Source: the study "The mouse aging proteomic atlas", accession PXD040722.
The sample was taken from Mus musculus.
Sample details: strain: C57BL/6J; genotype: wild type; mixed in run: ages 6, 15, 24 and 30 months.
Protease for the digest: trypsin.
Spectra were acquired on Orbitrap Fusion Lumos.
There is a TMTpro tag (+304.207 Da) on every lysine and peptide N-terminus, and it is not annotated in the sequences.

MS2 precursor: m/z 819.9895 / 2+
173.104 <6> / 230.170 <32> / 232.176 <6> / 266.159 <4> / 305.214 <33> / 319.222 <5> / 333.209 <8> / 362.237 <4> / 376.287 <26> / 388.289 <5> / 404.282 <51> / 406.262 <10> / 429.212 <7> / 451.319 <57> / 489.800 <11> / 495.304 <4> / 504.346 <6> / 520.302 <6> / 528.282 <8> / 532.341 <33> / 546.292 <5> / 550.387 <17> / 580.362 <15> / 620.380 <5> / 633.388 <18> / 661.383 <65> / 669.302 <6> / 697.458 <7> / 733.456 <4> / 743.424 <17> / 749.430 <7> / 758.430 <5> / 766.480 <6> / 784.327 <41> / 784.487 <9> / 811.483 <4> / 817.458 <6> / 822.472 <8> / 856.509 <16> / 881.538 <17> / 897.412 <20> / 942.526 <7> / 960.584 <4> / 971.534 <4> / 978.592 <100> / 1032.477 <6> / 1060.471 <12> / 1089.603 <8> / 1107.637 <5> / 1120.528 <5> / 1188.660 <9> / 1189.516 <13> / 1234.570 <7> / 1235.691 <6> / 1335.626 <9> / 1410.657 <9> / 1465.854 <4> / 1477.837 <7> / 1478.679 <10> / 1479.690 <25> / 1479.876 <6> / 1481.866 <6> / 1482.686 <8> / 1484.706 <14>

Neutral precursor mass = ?
By the relation M = (m/z − 1.00728) × 2, M is 1637.964 Da.

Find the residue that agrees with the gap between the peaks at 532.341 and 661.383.
Gap of 129.042 observed, consistent with residue mass 129.043 for glutamate (E).

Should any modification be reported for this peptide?
No, none.

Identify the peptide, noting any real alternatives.
VQEPPSFVK
Reliability: very high, 99%

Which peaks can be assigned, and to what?
305.214 is tag ion | 376.287 is a1 | 404.282 is b1 | 429.212 is int(PPSF) | 451.319 is y1 | 489.800 is y6 2+ | 504.346 is a2 | 528.282 is int(PPSFV) | 532.341 is b2 | 550.387 is y2 | 633.388 is a3 | 661.383 is b3 | 697.458 is y3 | 758.430 is b4 | 766.480 is y4-H2O | 784.487 is y4 | 881.538 is y5 | 942.526 is b6 | 960.584 is y6-H2O | 978.592 is y6 | 1107.637 is y7 | 1188.660 is b8 | 1235.691 is y8

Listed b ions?
b1, b2, b3, b4, b6 and b8.